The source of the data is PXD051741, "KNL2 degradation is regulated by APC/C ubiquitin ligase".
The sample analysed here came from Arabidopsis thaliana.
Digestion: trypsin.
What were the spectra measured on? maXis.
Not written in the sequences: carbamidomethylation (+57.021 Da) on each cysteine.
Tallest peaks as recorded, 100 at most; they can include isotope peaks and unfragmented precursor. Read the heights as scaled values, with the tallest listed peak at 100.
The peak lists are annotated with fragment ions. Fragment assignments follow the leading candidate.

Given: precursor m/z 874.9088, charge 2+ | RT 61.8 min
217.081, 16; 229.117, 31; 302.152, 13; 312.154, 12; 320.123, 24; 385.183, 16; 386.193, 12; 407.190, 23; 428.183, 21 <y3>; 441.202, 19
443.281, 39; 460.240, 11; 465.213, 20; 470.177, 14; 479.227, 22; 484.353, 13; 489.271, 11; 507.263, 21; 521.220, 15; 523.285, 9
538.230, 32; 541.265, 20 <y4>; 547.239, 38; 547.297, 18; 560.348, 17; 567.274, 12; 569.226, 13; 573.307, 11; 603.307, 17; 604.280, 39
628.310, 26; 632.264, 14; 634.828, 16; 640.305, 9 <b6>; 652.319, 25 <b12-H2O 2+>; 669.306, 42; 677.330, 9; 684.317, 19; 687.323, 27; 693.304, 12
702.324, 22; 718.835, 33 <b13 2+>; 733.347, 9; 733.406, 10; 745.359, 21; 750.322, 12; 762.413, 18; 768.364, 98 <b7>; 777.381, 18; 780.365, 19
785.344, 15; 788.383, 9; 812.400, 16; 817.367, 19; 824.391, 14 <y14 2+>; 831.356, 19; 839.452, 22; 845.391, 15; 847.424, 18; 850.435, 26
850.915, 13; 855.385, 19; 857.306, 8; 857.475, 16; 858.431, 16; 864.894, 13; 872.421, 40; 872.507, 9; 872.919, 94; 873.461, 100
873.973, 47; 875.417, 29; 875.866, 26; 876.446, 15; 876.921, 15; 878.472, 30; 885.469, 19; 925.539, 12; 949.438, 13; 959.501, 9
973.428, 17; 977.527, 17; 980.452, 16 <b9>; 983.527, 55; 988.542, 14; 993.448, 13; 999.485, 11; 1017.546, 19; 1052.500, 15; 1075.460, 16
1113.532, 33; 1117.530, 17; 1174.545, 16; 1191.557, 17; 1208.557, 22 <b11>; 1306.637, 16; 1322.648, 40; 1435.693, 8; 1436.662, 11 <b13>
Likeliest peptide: TQTTHAQPDDLIDFF, leaning
Observed mass: 1747.803 Da